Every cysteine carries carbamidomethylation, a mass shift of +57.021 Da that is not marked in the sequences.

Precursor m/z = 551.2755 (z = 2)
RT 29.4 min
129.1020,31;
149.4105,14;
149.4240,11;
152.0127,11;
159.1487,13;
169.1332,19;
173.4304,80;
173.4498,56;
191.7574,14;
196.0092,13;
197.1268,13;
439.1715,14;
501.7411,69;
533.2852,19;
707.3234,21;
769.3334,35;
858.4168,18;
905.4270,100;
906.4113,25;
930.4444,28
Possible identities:
1) VPPTTQEDSK [probable]
PTMs: none
Chemical formula: C46H76N12O19
Theoretical neutral mass: 1100.5350 Da
Mass error: +1.3 ppm
Explained intensity: 42%
Backbone bonds with an ion: 3 of 9
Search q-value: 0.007
Precursor neutral mass: 1100.536 Da
Residues whose order the peaks leave open: P3-T4, T5-K10
Identified fragments: 129.10 [y1-H2O], 169.13 [a2], 197.13 [b2], 501.74 [y9^2+], 707.32 [y6], 905.43 [y8]

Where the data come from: The sample material stems from Mus musculus. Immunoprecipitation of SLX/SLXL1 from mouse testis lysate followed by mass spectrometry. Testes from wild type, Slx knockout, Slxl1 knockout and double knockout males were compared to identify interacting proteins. The protease here was trypsin. Fragmented using HCD.